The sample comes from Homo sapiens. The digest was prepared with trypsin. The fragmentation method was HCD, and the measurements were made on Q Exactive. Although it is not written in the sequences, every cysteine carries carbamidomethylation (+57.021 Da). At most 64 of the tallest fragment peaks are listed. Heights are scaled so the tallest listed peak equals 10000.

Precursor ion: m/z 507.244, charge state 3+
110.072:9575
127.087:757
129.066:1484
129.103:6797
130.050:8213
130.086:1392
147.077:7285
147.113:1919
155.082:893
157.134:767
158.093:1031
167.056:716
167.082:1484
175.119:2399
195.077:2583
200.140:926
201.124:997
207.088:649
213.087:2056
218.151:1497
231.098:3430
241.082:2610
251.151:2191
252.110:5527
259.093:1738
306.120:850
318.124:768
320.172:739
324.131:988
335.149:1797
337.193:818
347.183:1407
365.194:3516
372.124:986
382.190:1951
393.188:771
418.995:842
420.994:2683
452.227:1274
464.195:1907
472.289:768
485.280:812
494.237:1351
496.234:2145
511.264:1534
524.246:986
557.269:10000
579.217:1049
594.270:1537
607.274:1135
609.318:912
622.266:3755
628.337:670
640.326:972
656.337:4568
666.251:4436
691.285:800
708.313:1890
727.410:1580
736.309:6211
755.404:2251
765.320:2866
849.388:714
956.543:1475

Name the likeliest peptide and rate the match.
GRVEDVVVSDECR, probability 99%

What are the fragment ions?
557.27: b5, 656.34: b6, 666.25: y5, 765.32: y6, 175.12: y1, 755.40: b7, 464.20: y3, 335.15: y2, 727.41: a7, 579.22: y4, 158.09: y1-17, 318.12: y2-17

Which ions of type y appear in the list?
y1, y2, y3, y4, y5 and y6.

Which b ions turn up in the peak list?
b5, b6 and b7.